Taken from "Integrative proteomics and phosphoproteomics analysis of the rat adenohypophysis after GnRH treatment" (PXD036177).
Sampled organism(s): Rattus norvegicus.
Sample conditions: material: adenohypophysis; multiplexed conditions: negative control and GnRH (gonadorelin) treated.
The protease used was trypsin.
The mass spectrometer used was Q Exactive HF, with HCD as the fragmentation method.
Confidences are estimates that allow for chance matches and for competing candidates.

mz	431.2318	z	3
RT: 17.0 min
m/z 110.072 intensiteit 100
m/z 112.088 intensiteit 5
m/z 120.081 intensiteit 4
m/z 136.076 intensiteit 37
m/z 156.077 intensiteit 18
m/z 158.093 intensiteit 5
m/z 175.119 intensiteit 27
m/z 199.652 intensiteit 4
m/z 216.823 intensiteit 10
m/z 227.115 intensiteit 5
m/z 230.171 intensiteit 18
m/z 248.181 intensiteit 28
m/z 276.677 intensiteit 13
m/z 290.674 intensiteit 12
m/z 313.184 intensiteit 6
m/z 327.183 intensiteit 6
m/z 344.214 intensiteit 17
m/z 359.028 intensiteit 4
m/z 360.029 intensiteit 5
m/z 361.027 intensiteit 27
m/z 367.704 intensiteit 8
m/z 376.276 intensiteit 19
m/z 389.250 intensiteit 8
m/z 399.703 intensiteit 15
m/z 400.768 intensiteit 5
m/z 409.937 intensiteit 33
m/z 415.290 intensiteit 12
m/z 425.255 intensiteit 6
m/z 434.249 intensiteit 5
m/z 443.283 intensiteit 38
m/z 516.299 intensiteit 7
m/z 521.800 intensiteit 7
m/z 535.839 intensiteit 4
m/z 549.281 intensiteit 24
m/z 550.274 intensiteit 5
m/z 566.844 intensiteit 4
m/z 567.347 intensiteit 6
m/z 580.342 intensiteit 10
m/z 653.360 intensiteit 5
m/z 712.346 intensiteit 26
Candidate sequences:
1) [TMT6plex]-NVHYC[Carbamidomethyl]TLR (prob. 0.99)
PTMs: a TMT 6/10/11-plex tag on the N-terminus and carbamidomethylation on C5
Monoisotopic mass: 1290.6706 Da
Error: +2.3 ppm
Share of listed intensity explained: 57%
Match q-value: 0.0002
Neutral mass: 1290.674 Da
Peak identities: immonium H at 110.072, immonium R-NH3 at 112.088, immonium Y at 136.076, y1-NH3+ at 158.093, y1+ at 175.119, cleaved tag at 230.171, b3++ at 290.674, b1+ at 344.214, y3+ at 389.250, a2+ at 415.290, b2+ at 443.283, y4+ at 549.281, b3+ at 580.342, y5+ at 712.346